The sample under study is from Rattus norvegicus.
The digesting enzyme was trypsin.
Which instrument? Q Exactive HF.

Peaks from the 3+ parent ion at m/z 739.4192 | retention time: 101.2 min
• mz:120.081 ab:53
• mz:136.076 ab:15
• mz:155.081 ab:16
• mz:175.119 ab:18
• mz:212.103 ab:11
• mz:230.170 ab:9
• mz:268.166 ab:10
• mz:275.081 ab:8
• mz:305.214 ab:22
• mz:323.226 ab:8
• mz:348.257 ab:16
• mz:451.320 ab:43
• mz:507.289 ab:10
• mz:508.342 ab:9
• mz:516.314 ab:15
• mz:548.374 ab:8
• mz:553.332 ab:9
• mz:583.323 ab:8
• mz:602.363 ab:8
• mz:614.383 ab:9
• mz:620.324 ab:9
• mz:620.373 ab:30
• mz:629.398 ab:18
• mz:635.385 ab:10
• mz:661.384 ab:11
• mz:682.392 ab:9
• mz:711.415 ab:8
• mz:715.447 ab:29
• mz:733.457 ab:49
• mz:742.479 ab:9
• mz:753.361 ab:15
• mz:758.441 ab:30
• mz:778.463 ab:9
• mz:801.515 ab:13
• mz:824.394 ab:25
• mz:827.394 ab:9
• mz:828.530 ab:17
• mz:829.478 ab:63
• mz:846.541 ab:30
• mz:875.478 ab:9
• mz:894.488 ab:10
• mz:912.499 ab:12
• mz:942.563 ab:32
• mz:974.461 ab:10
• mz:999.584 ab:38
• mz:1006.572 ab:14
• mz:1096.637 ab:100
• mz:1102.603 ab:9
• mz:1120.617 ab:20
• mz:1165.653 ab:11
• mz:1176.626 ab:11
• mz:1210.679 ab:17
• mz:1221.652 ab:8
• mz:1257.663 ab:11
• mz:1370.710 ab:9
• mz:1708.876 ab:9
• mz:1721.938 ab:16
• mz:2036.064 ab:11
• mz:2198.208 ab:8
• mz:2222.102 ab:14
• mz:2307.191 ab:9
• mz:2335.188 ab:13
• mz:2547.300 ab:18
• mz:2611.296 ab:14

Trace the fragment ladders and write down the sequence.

From precursor m/z 739.4192 and charge 3+, the neutral mass comes to 2215.236 Da.

The y ladder begins at 19.018 (water plus a proton) and is read from the C-terminus:
y1 175.119: +156.101 = R
y? 516.314: +341.195 = a gap, not read here
y? 629.398: +113.084 = L/I
y? 758.441: +129.043 = E
y? 829.478: +71.037 = A
y? 942.563: +113.085 = L/I
y? 999.584: +57.021 = G
y? 1096.637: +97.053 = P
y? 1210.679: +114.042 = N
y? 1370.710: +160.031 = C(+57.02)
Step from the final y ion to the whole peptide (MH+): 845.53 = a gap, not read here

Take a proton (1.007) as the start and read the b series from the N-terminus:
b? 507.289: +506.282 = a gap, perhaps A + M, or D + S, after taking off the terminal +304.21
b? 620.373: +113.084 = L/I
b? 733.457: +113.084 = L/I
b? 846.541: +113.084 = L/I
b? 1006.572: +160.031 = C(+57.02)
b? 1120.617: +114.045 = N

That gives <506.282>LLLC(+57.02)NPGLAEL<341.195>R; these steps do not settle the rest. Each L may be isoleucine.

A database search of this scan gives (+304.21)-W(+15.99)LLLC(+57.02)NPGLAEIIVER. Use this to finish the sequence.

506.282 Da is (+304.21)-W(+15.99), whose residues add up to 506.281.
341.195 Da is IVE, whose residues add up to 341.195.
Its calculated mass is 2215.236 Da, and the precursor gives 2215.236.

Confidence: high, 90%
Peak labels: internal PG 155.08 | y1 175.12 | internal NP 212.10 | internal PGL 268.17 | internal C(+57.02)N 275.08 | whole tag 305.21 | b1 507.29 | y4 516.31 | b2-H2O 602.36 | b2 620.37 | y5 629.40 | b3-H2O 715.45 | b3 733.46 | y6 758.44 | b4-H2O 828.53 | y7 829.48 | b4 846.54 | y8 942.56 | y9 999.58 | b5 1006.57 | y10 1096.64 | b6-H2O 1102.60 | b6 1120.62 | y11 1210.68 | b8-NH3 1257.66 | y12 1370.71